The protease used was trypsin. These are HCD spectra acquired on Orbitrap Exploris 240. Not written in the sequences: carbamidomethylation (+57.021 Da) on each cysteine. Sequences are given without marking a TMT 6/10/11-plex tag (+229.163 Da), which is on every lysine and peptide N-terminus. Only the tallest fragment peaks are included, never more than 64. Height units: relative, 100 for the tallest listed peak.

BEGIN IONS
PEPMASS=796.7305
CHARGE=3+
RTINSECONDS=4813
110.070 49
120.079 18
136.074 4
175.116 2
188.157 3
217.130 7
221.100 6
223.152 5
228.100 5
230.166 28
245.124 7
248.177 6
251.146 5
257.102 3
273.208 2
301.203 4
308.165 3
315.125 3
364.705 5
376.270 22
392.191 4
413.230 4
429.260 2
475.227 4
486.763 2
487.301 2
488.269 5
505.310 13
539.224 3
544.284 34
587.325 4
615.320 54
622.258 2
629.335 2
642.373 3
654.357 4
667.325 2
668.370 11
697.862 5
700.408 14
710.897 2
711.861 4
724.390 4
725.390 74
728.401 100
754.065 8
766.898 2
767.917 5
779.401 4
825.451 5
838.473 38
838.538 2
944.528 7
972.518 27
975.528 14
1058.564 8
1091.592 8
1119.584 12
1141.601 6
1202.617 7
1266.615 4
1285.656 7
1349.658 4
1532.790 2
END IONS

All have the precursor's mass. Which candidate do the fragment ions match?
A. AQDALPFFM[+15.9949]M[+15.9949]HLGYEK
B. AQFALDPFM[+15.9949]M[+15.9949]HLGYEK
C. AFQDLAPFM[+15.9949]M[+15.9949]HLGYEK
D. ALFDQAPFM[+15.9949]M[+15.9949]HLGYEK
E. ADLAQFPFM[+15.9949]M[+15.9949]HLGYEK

A, i.e. AQDALPFFM[+15.9949]M[+15.9949]HLGYEK.

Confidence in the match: confident, 99%
Interpreted peaks: 728.401: b5; 725.390: y4; 615.320: b4; 110.070: imm. H; 838.473: y5; 544.284: b3; 230.166: tag ion; 972.518: b7; 376.270: y1; 120.079: imm. F; 975.528: y6; 700.408: a5; 505.310: y2; 1119.584: b8; 668.370: y3; 1091.592: a8; 1058.564: y7-CH4SO; 245.124: internal PF; 1202.617: b9-CH4SO; 217.130: internal PF-CO; 944.528: a7; 251.146: internal HL; 825.451: b6; 488.269: y6²⁺; 223.152: internal HL-CO; 136.074: imm. Y; 1349.658: b10-CH4SO; 587.325: a4; 1266.615: b9; 392.191: internal PFF; 301.203: b1; 308.165: internal HLG; 539.224: internal PFFM[+15.9949]; 315.125: internal QDA; 429.260: b2; 487.301: y2-H2O; 273.208: a1